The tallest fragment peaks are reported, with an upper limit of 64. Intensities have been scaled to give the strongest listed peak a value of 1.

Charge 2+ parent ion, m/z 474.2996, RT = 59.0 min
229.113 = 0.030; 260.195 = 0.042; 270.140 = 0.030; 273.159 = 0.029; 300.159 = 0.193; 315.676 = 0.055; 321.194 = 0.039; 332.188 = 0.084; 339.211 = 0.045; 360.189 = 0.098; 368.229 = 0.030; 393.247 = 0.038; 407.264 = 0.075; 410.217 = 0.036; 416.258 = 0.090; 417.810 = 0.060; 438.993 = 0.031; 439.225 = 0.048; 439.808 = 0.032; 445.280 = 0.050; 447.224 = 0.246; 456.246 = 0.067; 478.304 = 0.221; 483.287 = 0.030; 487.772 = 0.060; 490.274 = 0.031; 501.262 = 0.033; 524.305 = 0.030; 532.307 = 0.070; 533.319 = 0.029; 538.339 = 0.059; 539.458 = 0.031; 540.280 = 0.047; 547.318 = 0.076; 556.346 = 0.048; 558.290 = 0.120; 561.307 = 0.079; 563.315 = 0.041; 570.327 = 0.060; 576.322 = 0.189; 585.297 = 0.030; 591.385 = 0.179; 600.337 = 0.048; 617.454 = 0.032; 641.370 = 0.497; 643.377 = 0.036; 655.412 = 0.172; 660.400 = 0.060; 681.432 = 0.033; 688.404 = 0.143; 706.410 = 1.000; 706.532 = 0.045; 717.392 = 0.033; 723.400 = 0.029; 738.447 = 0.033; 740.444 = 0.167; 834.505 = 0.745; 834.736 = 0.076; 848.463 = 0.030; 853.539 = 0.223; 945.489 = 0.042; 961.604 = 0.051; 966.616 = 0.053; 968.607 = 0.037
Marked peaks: 260.20 is y2; 407.26 is y3; 445.28 is int. LAFL; 447.22 is int. DLAF; 478.30 is y4; 524.31 is b5-NH3; 591.39 is y5; 688.40 is b6; 706.41 is y6; 834.51 is y7
Candidate: LKDLAFLK - 0.99
Modified residues: none; Share of listed intensity explained: 42%; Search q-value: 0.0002; Species: Homo sapiens; Neutral mass: 946.585 Da; Stretches of unproven order: L7-K8

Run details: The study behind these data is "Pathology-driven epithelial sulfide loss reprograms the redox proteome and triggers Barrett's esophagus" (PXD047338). The specimen is from Homo sapiens. Sample conditions: material: esophageal biopsy. The protease here was trypsin. Instrument = timsTOF Pro 2.